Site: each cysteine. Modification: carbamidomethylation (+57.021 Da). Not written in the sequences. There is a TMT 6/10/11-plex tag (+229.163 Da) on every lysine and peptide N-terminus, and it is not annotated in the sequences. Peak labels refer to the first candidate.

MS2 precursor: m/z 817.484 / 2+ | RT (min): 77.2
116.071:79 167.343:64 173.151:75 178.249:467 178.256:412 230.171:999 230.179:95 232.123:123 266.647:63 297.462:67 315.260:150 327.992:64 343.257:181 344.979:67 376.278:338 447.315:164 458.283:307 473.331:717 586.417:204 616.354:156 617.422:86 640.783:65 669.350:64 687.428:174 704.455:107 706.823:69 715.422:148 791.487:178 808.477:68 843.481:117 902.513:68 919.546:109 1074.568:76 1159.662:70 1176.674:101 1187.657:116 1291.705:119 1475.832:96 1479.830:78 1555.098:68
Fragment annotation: y1 +K at 376.278, y2 +A at 447.315, y4 +GL at 617.422, y5 +S at 704.455, y6 +S at 791.487, y7 +Q at 919.546, y11 at 1291.705, b1 +I at 343.257, b2 +D at 458.283, b4 +TG at 616.354, b5 +V at 715.422, b6 +Q at 843.481, b9 +SSG at 1074.568, b10 +L at 1187.657, y5-17 at 687.428, y7-17 at 902.513, y10-17 at 1159.662, a1 at 315.260, prec-18^2 at 808.477, whole tag at 230.171
Assignment: IDTGVQSSGLAK
Confidence: very high
Could also be: nothing close
PTMs: only the fixed ones | Theoretical neutral mass: 1632.9452 Da | Bond coverage: 10 of 11 | Species: Desulfitobacterium hafniense | Termini: one end was not made by the enzyme

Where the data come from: Biological source: Desulfitobacterium hafniense DCB-2. Conditions of this sample: strain: DCB-2; material: cells; extract: OFF-Gel peptide fraction; fraction: 06. Proteins were cut into peptides with trypsin. Which instrument and fragmentation? Orbitrap Fusion Lumos and HCD.